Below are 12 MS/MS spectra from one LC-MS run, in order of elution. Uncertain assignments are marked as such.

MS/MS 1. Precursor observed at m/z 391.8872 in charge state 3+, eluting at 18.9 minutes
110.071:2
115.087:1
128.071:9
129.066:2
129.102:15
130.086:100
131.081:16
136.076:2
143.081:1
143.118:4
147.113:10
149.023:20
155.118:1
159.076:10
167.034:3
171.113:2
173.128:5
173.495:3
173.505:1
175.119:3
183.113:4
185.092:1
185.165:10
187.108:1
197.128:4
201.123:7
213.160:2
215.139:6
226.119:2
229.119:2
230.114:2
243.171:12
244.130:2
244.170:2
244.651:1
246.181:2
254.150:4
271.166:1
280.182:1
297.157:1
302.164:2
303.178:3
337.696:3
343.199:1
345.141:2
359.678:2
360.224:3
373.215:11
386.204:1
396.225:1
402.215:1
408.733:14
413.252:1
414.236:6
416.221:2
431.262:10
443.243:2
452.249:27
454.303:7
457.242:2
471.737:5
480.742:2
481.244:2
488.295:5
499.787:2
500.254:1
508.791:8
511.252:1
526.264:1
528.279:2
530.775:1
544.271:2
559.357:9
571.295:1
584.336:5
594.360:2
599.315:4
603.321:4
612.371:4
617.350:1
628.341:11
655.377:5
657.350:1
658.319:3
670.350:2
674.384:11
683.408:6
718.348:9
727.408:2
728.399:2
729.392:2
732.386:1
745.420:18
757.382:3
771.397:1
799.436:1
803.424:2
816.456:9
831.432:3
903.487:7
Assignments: none made
Peptide candidates: unknown

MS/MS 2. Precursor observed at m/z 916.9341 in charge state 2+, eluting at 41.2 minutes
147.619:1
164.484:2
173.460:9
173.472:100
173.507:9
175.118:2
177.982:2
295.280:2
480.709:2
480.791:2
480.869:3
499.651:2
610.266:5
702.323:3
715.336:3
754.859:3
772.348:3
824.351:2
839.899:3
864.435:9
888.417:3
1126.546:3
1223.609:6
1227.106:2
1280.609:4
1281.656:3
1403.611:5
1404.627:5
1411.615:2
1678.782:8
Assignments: 1678.78 = y(18) | 1223.61 = y(13) | 610.27 = b(7) | 1280.61 = y(14) | 839.90 = y(18)^2 | 754.86 = y(16)^2 | 772.35 = y(8) | 1126.55 = y(12) | 888.42 = y(19)^2 | 715.34 = y(7) | 175.12 = y(1)
Peptide candidates:
1) GPP(+15.99)GPMGPP(+15.99)GLAGPP(+15.99)GESGR, probability 35%

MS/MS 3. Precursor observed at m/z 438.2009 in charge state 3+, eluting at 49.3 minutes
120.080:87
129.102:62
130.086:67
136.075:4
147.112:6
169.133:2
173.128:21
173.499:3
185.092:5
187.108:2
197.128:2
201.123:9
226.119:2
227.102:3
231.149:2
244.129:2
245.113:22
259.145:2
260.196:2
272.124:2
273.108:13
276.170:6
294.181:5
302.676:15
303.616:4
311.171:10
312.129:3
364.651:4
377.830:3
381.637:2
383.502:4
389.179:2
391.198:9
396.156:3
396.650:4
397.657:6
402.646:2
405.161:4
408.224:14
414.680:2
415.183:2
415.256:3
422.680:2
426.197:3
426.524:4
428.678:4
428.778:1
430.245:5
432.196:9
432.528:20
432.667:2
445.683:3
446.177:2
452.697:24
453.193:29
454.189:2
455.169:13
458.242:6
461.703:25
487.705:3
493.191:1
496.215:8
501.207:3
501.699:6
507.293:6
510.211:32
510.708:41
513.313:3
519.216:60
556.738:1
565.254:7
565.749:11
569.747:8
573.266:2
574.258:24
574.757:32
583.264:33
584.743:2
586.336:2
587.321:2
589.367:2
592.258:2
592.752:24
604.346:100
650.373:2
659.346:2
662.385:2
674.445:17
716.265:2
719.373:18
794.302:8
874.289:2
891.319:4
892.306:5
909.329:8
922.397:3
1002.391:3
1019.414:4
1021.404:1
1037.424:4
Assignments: 120.08 = imm F | 130.09 = y(1)-NH3 | 129.10 = y(1)-H2O | 519.22 = y(8)^2 | 510.71 = y(8)-NH3^2 | 583.26 = y(9)^2 | 574.76 = y(9)-H2O^2 iso1 | 510.21 = b(8)^2 | 453.19 = y(7)-NH3^2 | 461.70 = y(7)^2 | 452.70 = y(7)-H2O^2 | 574.26 = y(9)-H2O^2 | 432.53 = prec-NH3^3 | 391.20 = b(3) | 432.20 = prec-H2O^3 | 147.11 = y(1) | 276.17 = b(2) | 501.70 = b(8)-NH3^2 | 294.18 = y(2) | 396.65 = y(6)-NH3^2 | 1037.42 = y(8) | 1019.41 = b(8) | 428.68 = b(7)^2 | 136.08 = imm Y | 364.65 = b(6)^2 | 405.16 = y(6)^2 | 396.16 = y(6)-H2O^2 | 922.40 = y(7) | 1002.39 = b(8)-NH3 | 501.21 = b(8)-H2O^2 | 389.18 = y(9)^3 | 244.13 = b(4)-NH3^2 | 259.15 = b(2)-NH3
Peptide candidates:
1) FKDLGEQYFK, carrying a calcium ion in place of two protons (+37.947 Da) at an undetermined site, probability 90%

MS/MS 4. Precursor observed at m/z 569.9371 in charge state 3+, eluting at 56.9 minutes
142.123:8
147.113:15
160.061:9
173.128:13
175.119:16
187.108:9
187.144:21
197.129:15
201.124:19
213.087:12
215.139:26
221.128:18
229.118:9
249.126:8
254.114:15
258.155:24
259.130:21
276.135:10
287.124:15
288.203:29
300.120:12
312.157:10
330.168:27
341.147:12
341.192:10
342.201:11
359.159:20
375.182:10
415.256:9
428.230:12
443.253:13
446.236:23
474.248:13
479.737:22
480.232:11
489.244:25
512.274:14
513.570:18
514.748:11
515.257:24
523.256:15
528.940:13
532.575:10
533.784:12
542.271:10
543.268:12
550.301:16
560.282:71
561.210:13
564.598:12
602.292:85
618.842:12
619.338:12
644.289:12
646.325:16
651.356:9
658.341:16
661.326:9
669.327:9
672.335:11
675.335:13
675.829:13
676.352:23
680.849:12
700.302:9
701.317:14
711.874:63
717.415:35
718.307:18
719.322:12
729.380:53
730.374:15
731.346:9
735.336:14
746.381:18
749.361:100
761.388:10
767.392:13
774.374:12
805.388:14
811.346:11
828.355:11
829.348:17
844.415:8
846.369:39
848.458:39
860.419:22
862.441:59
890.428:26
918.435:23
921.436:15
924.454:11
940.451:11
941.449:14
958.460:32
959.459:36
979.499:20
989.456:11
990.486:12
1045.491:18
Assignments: 749.36 = y(7) | 602.29 = y(6) | 560.28 = y(10)-H2O^2 | 862.44 = y(8) | 846.37 = b(7) | 959.46 = b(8) | 515.26 = y(5) | 359.16 = b(3) | 718.31 = b(6) | 829.35 = b(7)-NH3 | 254.11 = b(2)-H2O | 147.11 = y(1) | 941.45 = b(8)-H2O | 675.34 = y(12)^2 | 428.23 = y(4) | 774.37 = y(14)-NH3^2 | 990.49 = y(9) | 300.12 = internal SPD | 341.15 = b(3)-H2O | 828.36 = b(7)-H2O | 480.23 = b(8)^2 | 375.18 = y(7)^2 | 341.19 = y(3) | 187.11 = y(2)-NH3 | 700.30 = b(6)-H2O | 731.35 = y(7)-H2O | 249.13 = y(5)-H2O^2 | 844.42 = y(8)-H2O
Peptide candidates:
1) (+27.99)-DKSPDFQLFSSSHGK, probability 60%
2) DKS(+27.99)PDFQLFSSSHGK, probability 25%
Positional isomers that this scan does not fully resolve.

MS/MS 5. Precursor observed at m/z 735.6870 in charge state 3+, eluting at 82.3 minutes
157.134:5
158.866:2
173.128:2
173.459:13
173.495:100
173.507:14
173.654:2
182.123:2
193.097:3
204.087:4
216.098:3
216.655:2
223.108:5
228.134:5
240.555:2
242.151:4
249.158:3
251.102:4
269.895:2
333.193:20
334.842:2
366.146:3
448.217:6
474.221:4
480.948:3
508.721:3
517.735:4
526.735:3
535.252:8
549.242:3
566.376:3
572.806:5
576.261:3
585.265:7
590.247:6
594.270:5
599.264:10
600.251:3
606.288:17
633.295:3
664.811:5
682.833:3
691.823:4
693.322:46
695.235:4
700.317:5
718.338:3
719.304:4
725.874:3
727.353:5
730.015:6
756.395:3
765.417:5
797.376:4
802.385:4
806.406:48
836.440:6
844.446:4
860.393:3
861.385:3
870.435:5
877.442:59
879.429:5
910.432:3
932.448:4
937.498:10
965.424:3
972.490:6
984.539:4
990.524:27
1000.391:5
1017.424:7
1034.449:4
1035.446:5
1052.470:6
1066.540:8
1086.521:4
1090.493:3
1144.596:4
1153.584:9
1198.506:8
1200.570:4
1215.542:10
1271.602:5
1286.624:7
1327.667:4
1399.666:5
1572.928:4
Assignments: 877.44 = y(8) | 806.41 = y(7) | 693.32 = y(6) | 990.52 = y(9) | 333.19 = y(2) | 606.29 = y(5) | 599.26 = b(11)-H2O^2 | 1215.54 = b(11) | 1153.58 = y(10) | 535.25 = y(4) | 1198.51 = b(11)-NH3 | 1052.47 = b(10) | 730.02 = prec-NH3^3 | 448.22 = y(3) | 664.81 = b(12)^2 | 1035.45 = b(10)-NH3 | 1399.67 = b(13) | 700.32 = b(13)^2 | 223.11 = internal SY-CO | 879.43 = b(17)^2 | 517.74 = b(10)-H2O^2 | 1327.67 = y(12) | 719.30 = b(6)-NH3 | 691.82 = b(13)-NH3^2 | 251.10 = internal SY | 1034.45 = b(10)-H2O | 474.22 = b(9)-H2O^2 | 861.39 = b(8)-NH3 | 860.39 = b(8)-H2O | 526.74 = b(10)^2 | 965.42 = b(9) | 216.10 = b(2)
Peptide candidates:
1) QSNN(+0.98)KYAASSYLALSASDWK, probability 55%
2) QSN(+0.98)NKYAASSYLALSASDWK, probability 40%
Positional isomers that this scan does not fully resolve.

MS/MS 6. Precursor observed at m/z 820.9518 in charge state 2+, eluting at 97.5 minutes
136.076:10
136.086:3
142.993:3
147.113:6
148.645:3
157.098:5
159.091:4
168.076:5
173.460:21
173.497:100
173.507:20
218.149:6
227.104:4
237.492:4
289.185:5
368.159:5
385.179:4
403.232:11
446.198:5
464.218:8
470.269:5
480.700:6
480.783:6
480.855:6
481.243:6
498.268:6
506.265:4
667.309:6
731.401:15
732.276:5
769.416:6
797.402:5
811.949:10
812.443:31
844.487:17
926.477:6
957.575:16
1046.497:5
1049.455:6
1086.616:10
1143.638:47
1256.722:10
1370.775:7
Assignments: 1143.64 = y(11) | 812.44 = prec-NH3^2 | 844.49 = y(8) | 957.58 = y(9) | 731.40 = y(7) | 403.23 = y(4) | 1086.62 = y(10) | 1256.72 = y(12) | 811.95 = prec-H2O^2 | 1370.78 = y(13) | 147.11 = y(1) | 667.31 = b(6)-NH3 | 218.15 = y(2) | 769.42 = a(7) | 498.27 = b(4) | 481.24 = b(4)-NH3 | 368.16 = b(3)-NH3 | 470.27 = a(4) | 797.40 = b(7) | 289.19 = y(3) | 157.10 = b(1) | 385.18 = b(3)
Peptide candidates:
1) (+27.99)-KNNLGELINTLNAAK, probability 90%
Mods: formylation on the N-terminus | Mass error: -0.2 ppm | Intensity explained: 50%

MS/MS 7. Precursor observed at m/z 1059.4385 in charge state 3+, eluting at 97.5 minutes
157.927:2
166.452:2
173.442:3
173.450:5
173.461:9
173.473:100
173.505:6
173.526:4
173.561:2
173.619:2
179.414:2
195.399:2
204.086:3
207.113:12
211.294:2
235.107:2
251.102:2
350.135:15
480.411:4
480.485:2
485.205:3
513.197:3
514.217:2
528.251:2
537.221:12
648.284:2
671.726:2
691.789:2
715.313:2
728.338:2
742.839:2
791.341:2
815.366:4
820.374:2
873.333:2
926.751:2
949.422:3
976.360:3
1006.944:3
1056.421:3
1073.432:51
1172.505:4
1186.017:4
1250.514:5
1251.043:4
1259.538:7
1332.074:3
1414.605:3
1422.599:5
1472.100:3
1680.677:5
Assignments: 1073.43 = y(9) | 350.14 = b(3) | 537.22 = y(9)^2 | 207.11 = a(2) | 1259.54 = y(11) | 1422.60 = y(12) | 1680.68 = y(14) | 1250.51 = y(21)^2 | 1172.51 = y(10) | 815.37 = y(7) | 1186.02 = y(20)^2 | 485.21 = a(4) | 1056.42 = y(9)-NH3 | 1332.07 = y(22)^2 | 976.36 = y(8) | 513.20 = b(4) | 251.10 = internal YS | 728.34 = y(6) | 528.25 = y(4) | 235.11 = b(2)
Peptide candidates:
1) AYDYYETEEFAIEEYSVPC(+58.01)SAESEHR as its M+1 isotope, probability 99%
Mods: carboxymethylation on C19 | Intensity explained: 44%

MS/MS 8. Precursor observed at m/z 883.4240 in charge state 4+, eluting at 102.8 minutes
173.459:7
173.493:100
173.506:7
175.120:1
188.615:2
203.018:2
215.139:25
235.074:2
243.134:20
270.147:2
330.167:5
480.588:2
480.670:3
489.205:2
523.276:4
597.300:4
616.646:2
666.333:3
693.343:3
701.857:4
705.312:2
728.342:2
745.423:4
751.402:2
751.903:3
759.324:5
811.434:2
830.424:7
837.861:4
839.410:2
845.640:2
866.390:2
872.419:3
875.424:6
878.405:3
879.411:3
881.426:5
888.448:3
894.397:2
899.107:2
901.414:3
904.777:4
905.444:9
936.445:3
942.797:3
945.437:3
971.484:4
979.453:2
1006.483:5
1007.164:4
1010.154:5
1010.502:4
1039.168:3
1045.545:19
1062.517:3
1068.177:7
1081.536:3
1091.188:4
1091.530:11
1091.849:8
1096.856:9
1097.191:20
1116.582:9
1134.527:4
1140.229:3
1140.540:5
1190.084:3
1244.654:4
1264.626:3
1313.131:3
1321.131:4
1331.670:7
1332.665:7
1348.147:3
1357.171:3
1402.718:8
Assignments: 215.14 = a(2) | 1097.19 = y(30)^3 iso1 | 243.13 = b(2) | 1045.55 = y(8) | 1096.86 = y(30)^3 | 1116.58 = y(9) | 1402.72 = y(12) | 1332.67 = y(11) iso1 | 1331.67 = y(11) | 330.17 = b(3) | 1321.13 = y(23)^2 | 701.86 = y(12)^2 | 971.48 = y(26)^3 | 1244.65 = y(10) | 523.28 = y(8)^2 | 904.78 = y(24)^3 | 597.30 = y(4) | 1348.15 = y(24)-NH3^2 | 666.33 = y(11)^2 | 888.45 = y(15)^2 | 751.90 = y(13)^2 iso1 | 878.41 = b(17)^2 | 936.45 = y(16)-H2O^2 | 693.34 = y(12)-NH3^2 | 751.40 = y(13)^2 | 811.43 = y(6)
Peptide candidates:
1) IESSSDSLAN(+0.98)GHTLDLNC(+58.01)LVASQAPHTITWYK, probability 65%
2) IESSSDSLANGHTLDLN(+0.98)C(+58.01)LVASQAPHTITWYK, probability 15%
Positional isomers that this scan does not fully resolve.

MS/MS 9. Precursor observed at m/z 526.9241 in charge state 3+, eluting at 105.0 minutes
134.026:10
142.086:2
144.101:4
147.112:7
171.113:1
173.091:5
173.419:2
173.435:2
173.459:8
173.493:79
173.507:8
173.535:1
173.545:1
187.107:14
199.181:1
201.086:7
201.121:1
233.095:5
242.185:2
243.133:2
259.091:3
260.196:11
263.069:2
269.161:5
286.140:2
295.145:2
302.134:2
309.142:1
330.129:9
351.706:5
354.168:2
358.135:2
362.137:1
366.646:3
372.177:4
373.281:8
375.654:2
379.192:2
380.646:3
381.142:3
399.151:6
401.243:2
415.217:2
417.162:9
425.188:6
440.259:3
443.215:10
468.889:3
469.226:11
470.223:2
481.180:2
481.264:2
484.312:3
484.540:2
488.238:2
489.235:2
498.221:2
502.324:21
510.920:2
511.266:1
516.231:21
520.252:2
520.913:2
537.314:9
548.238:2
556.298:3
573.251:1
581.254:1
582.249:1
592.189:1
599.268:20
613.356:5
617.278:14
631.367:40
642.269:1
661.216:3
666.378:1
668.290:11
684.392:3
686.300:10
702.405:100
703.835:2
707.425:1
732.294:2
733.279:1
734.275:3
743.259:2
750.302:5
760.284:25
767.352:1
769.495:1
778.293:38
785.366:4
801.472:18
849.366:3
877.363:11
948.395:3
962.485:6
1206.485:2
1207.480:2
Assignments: 702.41 = y(6) | 631.37 = y(5) | 778.29 = b(6) | 760.28 = b(6)-H2O | 516.23 = b(4) | 502.32 = y(4) | 599.27 = b(5)-H2O | 801.47 = y(7) | 617.28 = b(5) | 877.36 = b(7) | 260.20 = y(2) | 443.22 = internal AEEL | 330.13 = internal AEE | 417.16 = b(3) | 373.28 = y(3) | 147.11 = y(1) | 201.09 = internal AE | 399.15 = b(3)-H2O | 962.49 = y(8) | 750.30 = a(6) | 351.71 = y(6)^2 | 613.36 = y(5)-H2O | 173.09 = internal AE-CO | 372.18 = internal EEL | 684.39 = y(6)-H2O | 849.37 = a(7) | 380.65 = b(6)-H2O^2 | 484.31 = y(4)-H2O | 259.09 = internal EE | 948.40 = b(8) | 302.13 = internal DK(+58.01) | 488.24 = a(4) | 548.24 = internal K(+58.01)VTC(+58.01) | 354.17 = internal EEL-H2O | 401.24 = y(7)^2 | 1207.48 = b(10) iso1 | 243.13 = internal EL | 1206.49 = b(10) | 498.22 = b(4)-H2O | 263.07 = internal TC(+58.01) | 242.19 = y(2)-H2O | 309.14 = b(5)^2 | 362.14 = internal VTC(+58.01) | 171.11 = internal VA
Peptide candidates:
1) DDK(+58.01)VTC(+58.01)VAEELLK, probability 70%

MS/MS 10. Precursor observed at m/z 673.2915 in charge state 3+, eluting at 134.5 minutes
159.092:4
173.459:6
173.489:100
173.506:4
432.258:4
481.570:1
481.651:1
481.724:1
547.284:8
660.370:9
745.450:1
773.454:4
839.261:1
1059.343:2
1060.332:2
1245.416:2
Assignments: 660.37 = y(6) | 547.28 = y(5) | 773.45 = y(7) | 432.26 = y(4) | 159.09 = imm W | 1059.34 = b(9) | 1245.42 = b(10) | 839.26 = b(7)
Peptide candidates:
1) N(+0.98)GFDQC(+58.01)DYGWLLDASVR, probability 80%

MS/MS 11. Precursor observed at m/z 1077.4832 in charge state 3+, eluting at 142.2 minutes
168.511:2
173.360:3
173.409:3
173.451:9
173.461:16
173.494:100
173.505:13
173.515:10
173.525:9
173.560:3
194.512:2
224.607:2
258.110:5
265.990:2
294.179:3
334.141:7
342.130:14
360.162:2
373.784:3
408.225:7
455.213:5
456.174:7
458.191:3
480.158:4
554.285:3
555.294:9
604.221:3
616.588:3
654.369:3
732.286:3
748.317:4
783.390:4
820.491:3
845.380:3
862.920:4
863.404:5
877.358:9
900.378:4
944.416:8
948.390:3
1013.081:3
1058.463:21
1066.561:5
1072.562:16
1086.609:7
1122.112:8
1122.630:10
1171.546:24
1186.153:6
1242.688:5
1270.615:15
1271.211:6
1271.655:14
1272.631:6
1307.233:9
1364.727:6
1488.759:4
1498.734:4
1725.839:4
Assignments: 1171.55 = y(9) | 1058.46 = y(8) | 1270.62 = y(10) | 342.13 = internal PED | 555.29 = y(4) | 877.36 = b(8) | 944.42 = y(7) | 334.14 = b(3) | 456.17 = internal NPED | 408.23 = y(3) | 455.21 = internal PEDI | 1498.73 = y(12) | 862.92 = y(14)^2 | 748.32 = b(7) | 294.18 = y(2) | 554.29 = internal PEDIV | 948.39 = b(9) | 654.37 = y(5)
Peptide candidates:
1) ADFIN(+0.98)DAEASDLENPEDIVINC(+58.01)EVFNFK, probability 95%
Mods: deamidation on N5 and carboxymethylation on C22 | Mass error: -0.2 ppm | Intensity explained: 32%

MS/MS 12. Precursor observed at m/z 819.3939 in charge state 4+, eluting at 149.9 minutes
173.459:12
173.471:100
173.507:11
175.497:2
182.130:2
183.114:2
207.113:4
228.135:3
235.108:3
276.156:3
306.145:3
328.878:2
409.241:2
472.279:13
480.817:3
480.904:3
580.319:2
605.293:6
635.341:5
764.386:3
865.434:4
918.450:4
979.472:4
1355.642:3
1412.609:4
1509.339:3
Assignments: 472.28 = y(4) | 605.29 = b(6) | 635.34 = y(5) | 865.43 = y(7) | 207.11 = a(2) | 979.47 = y(8) | 306.15 = b(3) | 276.16 = y(2) | 235.11 = b(2) | 764.39 = y(6)
Peptide candidates:
1) AYAADIANQLATDAVQVFGGN(+0.98)GFNTEYPVEK, probability 70%
2) AYAADIAN(+0.98)QLATDAVQVFGGNGFNTEYPVEK, probability 15%

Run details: Derived from Sus scrofa. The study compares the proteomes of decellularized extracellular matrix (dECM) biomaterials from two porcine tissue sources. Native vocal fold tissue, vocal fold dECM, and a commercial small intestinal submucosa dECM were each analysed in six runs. The sample: material: vocal fold; treatment: native (not decellularized). The protease here was trypsin. The data come from Orbitrap Fusion.